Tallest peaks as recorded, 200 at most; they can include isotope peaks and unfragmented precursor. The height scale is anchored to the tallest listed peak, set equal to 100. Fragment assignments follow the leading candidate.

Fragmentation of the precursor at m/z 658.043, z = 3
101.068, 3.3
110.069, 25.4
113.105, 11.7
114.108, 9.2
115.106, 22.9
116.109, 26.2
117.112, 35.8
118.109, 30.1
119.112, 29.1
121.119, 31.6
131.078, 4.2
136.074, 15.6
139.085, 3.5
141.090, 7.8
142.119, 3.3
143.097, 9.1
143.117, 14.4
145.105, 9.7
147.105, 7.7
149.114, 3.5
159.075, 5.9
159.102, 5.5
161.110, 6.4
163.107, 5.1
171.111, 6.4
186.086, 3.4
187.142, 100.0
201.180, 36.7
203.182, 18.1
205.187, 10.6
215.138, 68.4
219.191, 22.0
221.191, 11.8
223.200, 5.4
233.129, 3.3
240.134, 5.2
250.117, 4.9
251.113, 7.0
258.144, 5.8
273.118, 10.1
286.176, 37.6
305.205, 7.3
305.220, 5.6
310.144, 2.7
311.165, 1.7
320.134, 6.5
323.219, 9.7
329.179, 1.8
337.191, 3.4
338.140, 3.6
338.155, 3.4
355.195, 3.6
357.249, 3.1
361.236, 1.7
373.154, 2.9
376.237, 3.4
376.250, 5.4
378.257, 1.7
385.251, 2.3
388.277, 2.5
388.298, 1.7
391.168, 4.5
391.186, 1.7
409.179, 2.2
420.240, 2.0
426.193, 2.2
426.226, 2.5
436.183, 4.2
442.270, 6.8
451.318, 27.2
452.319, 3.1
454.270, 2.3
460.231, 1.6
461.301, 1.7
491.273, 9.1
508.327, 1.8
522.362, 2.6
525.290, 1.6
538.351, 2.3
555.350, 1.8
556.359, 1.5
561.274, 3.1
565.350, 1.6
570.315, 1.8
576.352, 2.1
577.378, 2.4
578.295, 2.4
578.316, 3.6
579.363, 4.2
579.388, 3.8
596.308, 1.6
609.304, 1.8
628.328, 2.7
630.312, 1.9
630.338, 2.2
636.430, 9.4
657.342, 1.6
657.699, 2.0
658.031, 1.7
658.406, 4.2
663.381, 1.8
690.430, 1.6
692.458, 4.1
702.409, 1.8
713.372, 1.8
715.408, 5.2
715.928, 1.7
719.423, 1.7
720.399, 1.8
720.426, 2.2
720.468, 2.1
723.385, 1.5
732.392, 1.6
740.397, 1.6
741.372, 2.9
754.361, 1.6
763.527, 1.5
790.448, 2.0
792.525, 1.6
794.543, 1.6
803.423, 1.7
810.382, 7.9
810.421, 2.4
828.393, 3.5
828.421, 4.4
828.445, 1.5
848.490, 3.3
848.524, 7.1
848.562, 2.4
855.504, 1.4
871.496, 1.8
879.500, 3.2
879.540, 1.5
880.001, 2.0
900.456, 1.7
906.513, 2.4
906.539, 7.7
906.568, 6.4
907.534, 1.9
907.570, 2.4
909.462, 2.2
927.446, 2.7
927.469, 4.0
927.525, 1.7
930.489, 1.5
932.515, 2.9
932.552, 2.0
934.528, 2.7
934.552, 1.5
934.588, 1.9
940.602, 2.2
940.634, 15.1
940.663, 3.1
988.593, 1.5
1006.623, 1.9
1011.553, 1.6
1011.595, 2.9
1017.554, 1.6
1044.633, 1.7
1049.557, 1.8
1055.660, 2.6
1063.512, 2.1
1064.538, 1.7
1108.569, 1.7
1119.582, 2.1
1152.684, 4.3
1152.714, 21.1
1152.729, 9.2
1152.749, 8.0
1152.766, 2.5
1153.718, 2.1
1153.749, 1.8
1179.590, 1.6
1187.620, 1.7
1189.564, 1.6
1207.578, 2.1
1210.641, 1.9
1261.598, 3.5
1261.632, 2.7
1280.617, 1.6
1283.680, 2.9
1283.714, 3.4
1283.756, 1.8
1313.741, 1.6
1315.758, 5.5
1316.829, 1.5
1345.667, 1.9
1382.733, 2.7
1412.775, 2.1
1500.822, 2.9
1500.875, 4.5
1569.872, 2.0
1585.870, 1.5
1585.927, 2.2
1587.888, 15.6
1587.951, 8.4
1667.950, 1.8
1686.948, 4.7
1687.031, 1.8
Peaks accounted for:
113.105	reporter ion
114.108	reporter ion
115.106	reporter ion
116.109	reporter ion
117.112	reporter ion
118.109	reporter ion
119.112	reporter ion
121.119	reporter ion
136.074	Y immonium
187.142	a2
215.138	b2
240.134	internal AVS-H2O
258.144	internal AVS
273.118	internal SAN
286.176	b3
329.179	internal AVSA
436.183	internal SANY
451.318	y1
452.319	y1 isotope
454.270	b5-H2O
702.409	internal PDGK[iTRAQ8plex]
715.408	y7 2+
879.500	y11 2+
880.001	y11 2+ isotope
927.525	y12-NH3 2+
940.634	y3
1055.660	y4
1152.714	y5
1315.758	y6
1412.775	y7-NH3
1500.875	y8
1569.872	y9-H2O
1587.888	y9
1686.948	y10
Assignment: TLAVSANYPDGK[iTRAQ8plex]K[iTRAQ8plex] (confidence 0.99)
Modifications: an iTRAQ 8-plex tag on K12 and an iTRAQ 8-plex tag on K13; Theoretical neutral mass: 1971.1250 Da; Share of listed intensity explained: 47%; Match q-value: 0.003; Taxon: Arachis hypogaea; Stretches of unproven order: T1-L2, G11-K12

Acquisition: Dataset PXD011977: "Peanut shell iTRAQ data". organism=Arachis hypogaea. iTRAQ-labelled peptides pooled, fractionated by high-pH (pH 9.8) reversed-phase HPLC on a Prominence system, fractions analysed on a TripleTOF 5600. Sample conditions: run type: fraction series; material: shell; extract: high-pH reversed-phase peptide fraction; itraq channels: mixed treatment conditions. The enzyme used for digestion was trypsin. Tandem mass spectra were obtained on TripleTOF 5600.